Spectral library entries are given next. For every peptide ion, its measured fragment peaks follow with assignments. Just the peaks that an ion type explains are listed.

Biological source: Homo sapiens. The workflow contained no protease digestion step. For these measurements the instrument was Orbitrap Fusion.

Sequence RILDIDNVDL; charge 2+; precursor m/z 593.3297
86.096 17 imm(L/I)
87.055 3 imm(N)
132.102 14 y1
187.108 2 VD-CO internal
215.102 4 VD internal
229.118 6 y2-H2O
230.077 4 DN internal
247.129 38 y2
329.145 2 DNV internal
383.277 6 b3
481.277 7 b4-NH3
498.304 50 b4
575.267 2 y5
611.388 21 b5
709.388 3 b6-NH3
726.414 62 b6
812.463 8 a7
823.436 7 b7-NH3
840.457 100 b7
911.530 26 a8
939.525 100 b8
1037.529 7 b9-NH3
1054.548 78 b9
1185.646 38 prec
Assignment confidence: high, 99%

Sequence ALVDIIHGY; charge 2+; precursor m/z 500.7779
86.097 43 imm(L/I)
110.072 23 imm(H)
157.134 47 a2
185.129 36 b2
185.165 3 LV-CO internal
195.088 7 HG internal
201.124 3 DI-CO internal
213.160 1 LV internal
215.103 3 VD internal
223.156 1 IH-CO internal
229.119 2 DI internal
239.103 2 y2
251.151 6 IH internal
284.198 7 b3
328.188 5 LVD internal
358.153 1 y3-H2O
364.235 2 IIH internal
376.163 31 y3
399.225 4 b4
479.263 5 DIIH internal
489.247 11 y4
512.309 3 b5
602.332 9 y5
625.392 1 b6
717.358 50 y6
762.452 2 b7
798.417 2 y7-H2O
816.426 100 y7
929.511 6 y8
1000.549 57 prec
Assignment confidence: high, 99%

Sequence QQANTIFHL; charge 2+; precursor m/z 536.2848
84.044 30 imm(Q-NH3)
86.097 93 imm(L/I)
101.071 9 a1
110.071 100 imm(H)
120.081 19 imm(F)
132.102 18 y1
239.114 9 b2-H2O
269.161 53 y2
311.136 17 b3-NH3
416.229 35 y3
470.734 13 b8 2+
526.224 9 b5-NH3
529.313 20 y4
630.360 13 y5
638.324 12 b6-H2O
744.402 21 y6
785.391 35 b7-H2O
815.439 37 y7
922.443 9 b8-H2O
Assignment confidence: high, 99%

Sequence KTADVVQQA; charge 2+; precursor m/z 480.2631
84.081 19 imm(K-NH3)
90.055 6 y1
101.071 27 imm(Q)
200.103 20 y2-H2O
201.087 27 y2-NH3
218.113 18 y2
228.134 4 VQ internal
257.124 4 QQ internal
286.139 3 ADV internal
288.119 5 TAD internal
301.187 4 b3
307.680 3 b6 2+
328.161 5 y3-H2O
329.146 11 y3-NH3
346.173 9 y3
387.187 3 TADV internal
398.204 4 b4-H2O
416.214 11 b4
427.225 4 b8-NH3 2+
428.213 4 y4-NH3
445.240 6 y4
487.288 5 a5
497.272 8 b5-H2O
515.283 54 b5
586.357 8 a6
596.341 5 b6-H2O
614.351 75 b6
724.396 3 b7-H2O
725.384 3 b7-NH3
742.410 80 b7
870.473 52 b8
959.514 100 prec
Assignment confidence: high, 99%